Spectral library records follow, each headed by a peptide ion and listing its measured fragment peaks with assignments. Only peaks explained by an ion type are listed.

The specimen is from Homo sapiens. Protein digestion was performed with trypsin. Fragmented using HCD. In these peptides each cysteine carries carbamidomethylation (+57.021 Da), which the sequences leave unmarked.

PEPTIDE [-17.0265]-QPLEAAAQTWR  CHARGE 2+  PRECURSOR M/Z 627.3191
159.09 4 immonium W
175.12 37 y_1+
181.10 13 a_2+
209.09 29 b_2+
215.14 17 internal-LE-CO
243.13 73 internal-LE
294.18 33 a_3+
314.17 38 internal-LEA
322.18 13 b_3+
344.17 3 y_2-NH3+
361.20 13 y_2+
423.22 17 a_4+
433.21 3 b_4-H2O+
451.22 42 b_4+
462.25 31 y_3+
504.25 9 b_5-H2O+
522.26 37 b_5+
572.29 3 y_4-H2O+
573.28 5 y_4-NH3+
590.31 36 y_4+
593.29 11 b_6+
644.32 4 y_5-NH3+
661.34 72 y_5+
732.38 100 y_6+
803.42 99 y_7+
914.45 10 y_8-H2O+
932.46 21 y_8+
1045.54 11 y_9+
Match confidence: 0.99

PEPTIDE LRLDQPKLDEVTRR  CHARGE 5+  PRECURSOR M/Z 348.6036
175.12 43 y_1+
253.17 53 b_2-NH3+
266.17 29 y_4++
270.19 37 b_2+
321.69 20 y_5-H2O++
330.69 58 y_5++
371.88 68 y_9+++
385.22 33 internal-RLD
388.21 48 y_6++
415.24 17 y_3-NH3+
444.75 100 y_7++
498.30 54 b_4+
500.29 9 y_8-NH3++
508.80 61 y_8++
513.27 5 internal-RLDQ
557.32 28 y_9++
612.84 8 y_10-NH3++
626.36 7 b_5+
Match confidence: 0.99

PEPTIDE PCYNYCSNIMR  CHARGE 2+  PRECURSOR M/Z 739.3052
133.04 9 immonium C(cam)
136.08 38 immonium Y
158.09 4 y_1-NH3+
175.12 48 y_1+
228.14 4 internal-NI
230.10 66 a_2+
258.09 100 b_2+
289.13 6 y_2-NH3+
296.11 24 internal-CY-CO
306.16 4 y_2+
324.10 10 internal-CY
421.16 19 b_3+
438.15 5 internal-CYN
533.29 7 y_4+
620.32 24 y_5+
780.35 48 y_6+
943.42 35 y_7+
1057.45 52 y_8+
1220.52 60 y_9+
1380.57 32 y_10+
Match confidence: 0.99